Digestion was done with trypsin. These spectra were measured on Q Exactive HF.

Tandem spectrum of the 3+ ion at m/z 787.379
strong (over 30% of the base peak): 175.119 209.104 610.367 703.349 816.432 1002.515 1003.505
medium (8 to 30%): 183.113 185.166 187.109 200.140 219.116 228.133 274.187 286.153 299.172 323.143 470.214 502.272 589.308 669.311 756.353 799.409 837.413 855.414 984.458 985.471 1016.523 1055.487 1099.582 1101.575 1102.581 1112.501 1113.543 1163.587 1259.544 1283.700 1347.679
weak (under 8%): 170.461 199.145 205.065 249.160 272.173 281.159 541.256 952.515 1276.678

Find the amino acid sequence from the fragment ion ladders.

In neutral form, the 3+ precursor at m/z 787.379 has a mass of 2359.115 Da.

For the y series, read from the C-terminus and start from water plus a proton (19.018):
y1 175.119: +156.101 = R
y2 274.187: +99.068 = V
y4 502.272: +228.085 = possibly M + P, or N + N
y5 589.308: +87.036 = S
y6 703.349: +114.041 = N
y7 816.432: +113.083 = L/I
y8 1002.515: +186.083 = W
y9 1101.575: +99.060 = V
The gap from the last y ion to the whole peptide (MH+) is 1258.55, which corresponds to unidentified residues

The b ladder begins at 1.007 (a proton) and is read from the N-terminus:
b2 209.104: +208.097 = possibly A + H
b3 323.143: +114.039 = N
b4 470.214: +147.071 = F
b5 541.256: +71.042 = A
b6 669.311: +128.055 = Q
b7 756.353: +87.042 = S
b8 855.414: +99.061 = V
b9 984.458: +129.044 = E
b10 1055.487: +71.029 = A
b11 1112.501: +57.014 = G
b12 1259.544: +147.043 = M(+15.99)

Reading, N- to C-terminus: <gap 208.097>NFAQSVEAGM(ox)VWLNS<gap 228.085>VR (unresolved stretches are given as masses). I and L are not distinguished.

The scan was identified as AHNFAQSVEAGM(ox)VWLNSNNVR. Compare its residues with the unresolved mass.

- AH: calculated 208.096, observed 208.097
- NN: calculated 228.086, observed 228.085
The peptide's calculated mass is 2359.113 Da.

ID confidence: 99%
Labelled peaks: 175.119 -> y1, 187.109 -> internal SV, 205.065 -> internal GM(ox), 209.104 -> b2, 274.187 -> y2, 286.153 -> y5-H2O^2, 323.143 -> b3, 470.214 -> b4, 502.272 -> y4, 541.256 -> b5, 589.308 -> y5, 669.311 -> b6, 703.349 -> y6, 756.353 -> b7, 799.409 -> y7-NH3, 816.432 -> y7, 837.413 -> b8-H2O, 855.414 -> b8, 984.458 -> b9, 985.471 -> y8-NH3, 1002.515 -> y8, 1055.487 -> b10, 1101.575 -> y9, 1112.501 -> b11, 1259.544 -> b12
Probably co-isolated: QVALFSATM(ox)PPQIR/2 at m/z 787.92, with 228.133 -> b2, 299.172 -> b3, 610.367 -> y5, 1016.523 -> y9, 1163.587 -> y10, 1276.678 -> y11